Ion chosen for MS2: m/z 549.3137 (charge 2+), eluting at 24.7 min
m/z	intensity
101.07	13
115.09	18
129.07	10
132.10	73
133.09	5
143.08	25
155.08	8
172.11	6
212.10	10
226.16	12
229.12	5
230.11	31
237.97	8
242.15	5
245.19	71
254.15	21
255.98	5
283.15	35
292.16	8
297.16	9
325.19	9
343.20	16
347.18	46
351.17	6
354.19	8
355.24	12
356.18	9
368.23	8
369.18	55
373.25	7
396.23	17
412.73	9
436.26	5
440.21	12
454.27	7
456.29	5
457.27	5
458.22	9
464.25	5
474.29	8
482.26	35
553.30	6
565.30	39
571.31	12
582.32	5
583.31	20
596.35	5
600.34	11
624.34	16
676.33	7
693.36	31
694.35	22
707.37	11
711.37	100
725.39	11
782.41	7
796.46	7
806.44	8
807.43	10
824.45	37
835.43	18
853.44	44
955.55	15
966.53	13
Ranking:
1. AAPGVDLTQLL (99%)
Molecular formula: C49H84N12O16 | Precursor mass error: +0.0 ppm | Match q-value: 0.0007 | Protein: Keratin, type I cytoskeletal 10 (KRT10, P13645) | Species: Homo sapiens | Measured neutral mass: 1096.613 Da | Peptide ends: one end was not made by the enzyme
Annotation:
y1	132.10
y2	245.19
y3	373.25
y4	474.29
y9	955.55
b2	143.08
b4	297.16
b5	396.23
b7	624.34
b8	725.39
b9	853.44
b10	966.53
y3-H2O	355.24
y4-H2O	456.29
y4-NH3	457.27
b8-H2O	707.37
b9-H2O	835.43
a2	115.09
a5	368.23
a7	596.35
internal PGV	254.15
internal APGV	325.19
internal LTQ	343.20
internal PGVD	369.18
internal DLTQ	458.22
internal PGVDL	482.26
internal PGVDLT	583.31
Q immonium	101.07

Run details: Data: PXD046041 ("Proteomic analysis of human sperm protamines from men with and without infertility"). The analysed material came from Homo sapiens. Recorded for this sample: material: sperm; extract: acid-extracted protamines, gel bands of protamine 1 and 2. Proteolysis: chymotrypsin. Acquisition was done on Orbitrap Fusion Lumos.